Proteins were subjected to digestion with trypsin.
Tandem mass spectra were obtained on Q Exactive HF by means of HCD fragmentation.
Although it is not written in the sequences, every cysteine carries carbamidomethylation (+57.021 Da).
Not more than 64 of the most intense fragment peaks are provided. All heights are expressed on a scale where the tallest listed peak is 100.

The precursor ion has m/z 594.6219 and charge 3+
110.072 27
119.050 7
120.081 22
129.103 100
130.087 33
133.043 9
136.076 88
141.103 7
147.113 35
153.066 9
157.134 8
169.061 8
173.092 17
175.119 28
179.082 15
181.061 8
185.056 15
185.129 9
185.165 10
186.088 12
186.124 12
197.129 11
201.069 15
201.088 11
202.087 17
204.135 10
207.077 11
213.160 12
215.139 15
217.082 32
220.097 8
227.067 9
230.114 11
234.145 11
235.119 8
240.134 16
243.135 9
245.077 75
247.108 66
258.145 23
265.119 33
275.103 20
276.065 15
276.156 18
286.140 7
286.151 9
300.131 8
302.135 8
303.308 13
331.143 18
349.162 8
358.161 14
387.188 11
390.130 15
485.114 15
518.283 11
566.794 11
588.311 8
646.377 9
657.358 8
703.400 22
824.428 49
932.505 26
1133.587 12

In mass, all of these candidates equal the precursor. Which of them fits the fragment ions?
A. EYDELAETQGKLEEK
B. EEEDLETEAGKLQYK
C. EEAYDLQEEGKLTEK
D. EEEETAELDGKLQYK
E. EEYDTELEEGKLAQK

Candidate A.

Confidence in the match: 99%
What each peak is: 147.113 [y1] | 276.156 [y2] | 518.283 [y4] | 646.377 [y5] | 703.400 [y6] | 932.505 [y8] | 566.794 [y10++] | 129.103 [y1-H2O] | 130.087 [y1-NH3] | 258.145 [y2-H2O] | 387.188 [y3-H2O] | 275.103 [b2-H2O] | 390.130 [b3-H2O] | 265.119 [a2] | 302.135 [int(AET)] | 358.161 [int(DEL)] | 136.076 [Y immonium]